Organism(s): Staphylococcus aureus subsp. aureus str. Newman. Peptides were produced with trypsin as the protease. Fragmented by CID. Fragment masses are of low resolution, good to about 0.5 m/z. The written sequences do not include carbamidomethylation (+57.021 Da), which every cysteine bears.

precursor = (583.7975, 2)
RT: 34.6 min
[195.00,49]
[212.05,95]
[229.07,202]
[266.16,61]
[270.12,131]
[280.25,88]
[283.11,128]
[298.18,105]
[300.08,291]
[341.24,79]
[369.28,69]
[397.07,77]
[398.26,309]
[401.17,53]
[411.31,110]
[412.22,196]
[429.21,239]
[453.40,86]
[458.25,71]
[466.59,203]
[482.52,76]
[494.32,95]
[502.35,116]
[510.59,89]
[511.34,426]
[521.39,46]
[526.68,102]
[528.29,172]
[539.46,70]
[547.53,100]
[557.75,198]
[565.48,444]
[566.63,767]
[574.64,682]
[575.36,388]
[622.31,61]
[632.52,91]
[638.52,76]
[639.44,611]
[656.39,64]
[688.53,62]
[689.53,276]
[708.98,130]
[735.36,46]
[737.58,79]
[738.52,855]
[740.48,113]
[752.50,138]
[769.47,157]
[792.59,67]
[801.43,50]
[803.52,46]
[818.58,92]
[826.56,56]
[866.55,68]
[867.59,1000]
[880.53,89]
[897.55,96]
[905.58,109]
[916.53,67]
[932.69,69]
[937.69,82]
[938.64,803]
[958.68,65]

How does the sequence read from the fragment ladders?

The neutral mass calculated from the precursor m/z 583.7975 and charge 2+ is 1165.580 Da.

The y ions, taken from the C-terminus, build up from water plus a proton (19.018):
y2 270.12: +251.10 = possibly H + N
y3 341.24: +71.12 = A
y4 398.26: +57.02 = G
y5 511.34: +113.08 = L/I
y6 639.44: +128.10 = K/Q
y7 738.52: +99.08 = V
y8 867.59: +129.07 = E
y9 938.64: +71.05 = A
From the final y ion to the full peptide (MH+): 227.95 = possibly D + L/I, or E + V, or M + P, or N + N

For the b series, read from the N-terminus and start from a proton (1.007):
b2 229.07: +228.06 = possibly D + L/I, or E + V, or M + P, or N + N
b3 300.08: +71.01 = A
b4 429.21: +129.13 = E
b5 528.29: +99.08 = V
b6 656.39: +128.10 = K/Q
b7 769.47: +113.08 = L/I
b8 826.56: +57.09 = G
b9 897.55: +70.99 = A
The last b ion falls 251.03 short of MH+ minus water, which corresponds to possibly H + N

What the steps support is [gap 228.06]AEV(K/Q)LGA[gap 251.10]; they leave the rest open. L is written for L/I.

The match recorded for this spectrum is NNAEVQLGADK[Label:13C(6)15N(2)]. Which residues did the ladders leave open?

NN weighs 228.086, for the gap of 228.06.
DK[Label:13C(6)15N(2)] weighs 251.136, for the gap of 251.10.
The peptide's calculated mass is 1165.582 Da.

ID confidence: very high
Ion assignments:
* 212.05 = b2-NH3
* 229.07 = b2
* 270.12 = y2
* 283.11 = b3-NH3
* 300.08 = b3
* 341.24 = y3
* 398.26 = y4
* 401.17 = a4
* 411.31 = b4-H2O
* 412.22 = b4-NH3
* 429.21 = b4
* 494.32 = y5-NH3
* 511.34 = y5
* 528.29 = b5
* 574.64 = precursor-H2O 2+
* 622.31 = y6-NH3
* 639.44 = y6
* 656.39 = b6
* 738.52 = y7
* 752.50 = b7-NH3
* 769.47 = b7
* 826.56 = b8
* 867.59 = y8
* 880.53 = b9-NH3
* 897.55 = b9
* 938.64 = y9